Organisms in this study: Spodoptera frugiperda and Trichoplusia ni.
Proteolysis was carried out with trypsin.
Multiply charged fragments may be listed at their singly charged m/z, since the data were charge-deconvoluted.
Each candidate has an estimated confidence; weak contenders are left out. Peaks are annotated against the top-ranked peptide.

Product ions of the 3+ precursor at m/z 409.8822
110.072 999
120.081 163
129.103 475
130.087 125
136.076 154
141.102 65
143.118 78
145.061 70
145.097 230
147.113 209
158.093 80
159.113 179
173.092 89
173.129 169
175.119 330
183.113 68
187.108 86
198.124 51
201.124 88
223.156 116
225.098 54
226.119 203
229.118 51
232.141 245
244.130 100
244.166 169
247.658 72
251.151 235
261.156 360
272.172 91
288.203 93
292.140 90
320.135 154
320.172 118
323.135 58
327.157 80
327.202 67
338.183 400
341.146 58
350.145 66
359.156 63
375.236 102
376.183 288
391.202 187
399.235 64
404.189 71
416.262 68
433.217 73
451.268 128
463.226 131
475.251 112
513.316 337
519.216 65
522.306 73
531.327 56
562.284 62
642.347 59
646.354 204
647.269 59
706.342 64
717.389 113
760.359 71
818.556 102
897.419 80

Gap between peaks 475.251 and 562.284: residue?
The gap amounts to 87.033; the matching residue is serine (S) at residue mass 87.032.

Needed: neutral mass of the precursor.
1226.625 Da, the result of (m/z minus 1.00728) times 3.

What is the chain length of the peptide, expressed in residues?
A total of 12 residues.

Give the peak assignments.
147.113  y1
261.156  y2
376.183  y3
475.251  y4
562.284  y5
706.342  y7
201.124  b2
338.183  b3
451.268  b4
522.306  b5
129.103  y1-18
130.087  y1-17
244.130  y2-17
359.156  y3-17
183.113  b2-18
320.172  b3-18
173.129  a2
110.072  Imm-H

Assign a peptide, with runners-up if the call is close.
SLHLASGSVDNK
Est. probability: 0.99

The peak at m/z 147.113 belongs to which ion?
Peak m/z 147.113 -> y1: the last residue (K), charge 1+.